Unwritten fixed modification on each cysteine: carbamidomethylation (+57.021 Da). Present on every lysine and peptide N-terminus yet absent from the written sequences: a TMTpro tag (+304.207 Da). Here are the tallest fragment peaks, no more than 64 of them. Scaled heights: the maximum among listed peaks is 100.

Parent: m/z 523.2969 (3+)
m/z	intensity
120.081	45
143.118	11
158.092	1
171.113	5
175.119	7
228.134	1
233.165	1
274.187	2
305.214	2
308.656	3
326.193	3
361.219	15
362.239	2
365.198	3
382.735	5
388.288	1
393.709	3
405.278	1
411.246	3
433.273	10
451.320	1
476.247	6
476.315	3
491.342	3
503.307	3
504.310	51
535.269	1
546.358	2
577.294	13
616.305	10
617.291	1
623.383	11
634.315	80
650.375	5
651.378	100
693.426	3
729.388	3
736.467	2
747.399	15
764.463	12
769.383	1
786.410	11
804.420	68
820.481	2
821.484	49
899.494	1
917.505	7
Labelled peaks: 120.081 imm. F | 143.118 int. LG-CO | 158.092 y(1)-NH3 | 171.113 int. LG | 175.119 y(1) | 228.134 int. GLG | 274.187 y(2) | 305.214 intact tag | 308.656 y(6)-H2O++ | 361.219 y(3) | 362.239 b(1) | 365.198 y(7)-H2O++ | 393.709 y(8)-H2O++ | 405.278 a(2) | 433.273 b(2) | 476.247 y(4) | 476.315 a(3) | 504.310 b(3) | 577.294 y(5) | 616.305 y(6)-H2O | 617.291 y(6)-NH3 | 623.383 a(4) | 634.315 y(6) | 651.378 b(4) | 729.388 y(7)-H2O | 736.467 a(5) | 747.399 y(7) | 764.463 b(5) | 786.410 y(8)-H2O | 804.420 y(8) | 821.484 b(6) | 899.494 y(9)-H2O | 917.505 y(9)
Proposed peptide: GAAFLGLGTDSVR 99%
PTMs: only the fixed ones | Molecular formula: C63[13C]7H115N17[15N]2O21 | Precursor mass error: -0.1 ppm | Share of listed intensity explained: 94% | Cleavages seen: 12 of 12 | Taxon: Mus musculus | Order not fixed by the main ion series: none

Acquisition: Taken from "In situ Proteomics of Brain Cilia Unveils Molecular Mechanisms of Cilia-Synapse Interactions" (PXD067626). The biological material was derived from Mus musculus. Digestion: trypsin. Fragmentation by HCD.